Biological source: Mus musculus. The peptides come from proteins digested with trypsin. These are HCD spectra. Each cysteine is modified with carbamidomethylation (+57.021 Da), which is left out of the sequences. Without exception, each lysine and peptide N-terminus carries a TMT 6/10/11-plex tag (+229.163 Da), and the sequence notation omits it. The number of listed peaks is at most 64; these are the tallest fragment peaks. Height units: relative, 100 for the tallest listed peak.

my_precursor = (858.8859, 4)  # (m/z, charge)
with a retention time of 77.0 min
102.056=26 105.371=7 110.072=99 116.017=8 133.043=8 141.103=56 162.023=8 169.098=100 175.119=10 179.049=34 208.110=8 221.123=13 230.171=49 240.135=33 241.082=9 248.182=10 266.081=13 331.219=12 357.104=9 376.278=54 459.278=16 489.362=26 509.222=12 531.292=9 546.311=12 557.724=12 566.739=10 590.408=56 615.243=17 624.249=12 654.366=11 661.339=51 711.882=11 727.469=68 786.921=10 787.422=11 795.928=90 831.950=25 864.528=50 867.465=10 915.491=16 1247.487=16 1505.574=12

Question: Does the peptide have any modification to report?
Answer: Yes. What should be reported: phosphorylation on S6.

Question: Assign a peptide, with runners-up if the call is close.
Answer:
* TQSDDS(ph)GDDDEEPAAPADNSELHHTLK 98%

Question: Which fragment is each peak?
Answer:
376.278 → y1 +K
489.362 → y2 +L
590.408 → y3 +T
727.469 → y4 +H
864.528 → y5 +H
654.366 → y9²⁺
711.882 → y10²⁺ +D
795.928 → y12²⁺ +PA
915.491 → y15²⁺ +PAA
331.219 → b1 +T
459.278 → b2 +Q
546.311 → b3 +S
661.339 → b4 +D
786.921 → y12-H2O²⁺
787.422 → y12-NH3²⁺
1247.487 → b10-H3PO4
1505.574 → b12-H3PO4
141.103 → internal PA-CO
169.098 → internal PA
240.135 → internal PAA
102.056 → imm E
110.072 → imm H
230.171 → tag ion

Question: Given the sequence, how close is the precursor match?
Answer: By calculation the m/z is 858.8834, which means an error of +2.9 ppm.

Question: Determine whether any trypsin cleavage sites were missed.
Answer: None.

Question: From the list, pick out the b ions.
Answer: b1, b2, b3 and b4.

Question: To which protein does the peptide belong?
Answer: Oxysterol-binding protein 2 (Osbp2, Q5QNQ6), residues 279 to 305.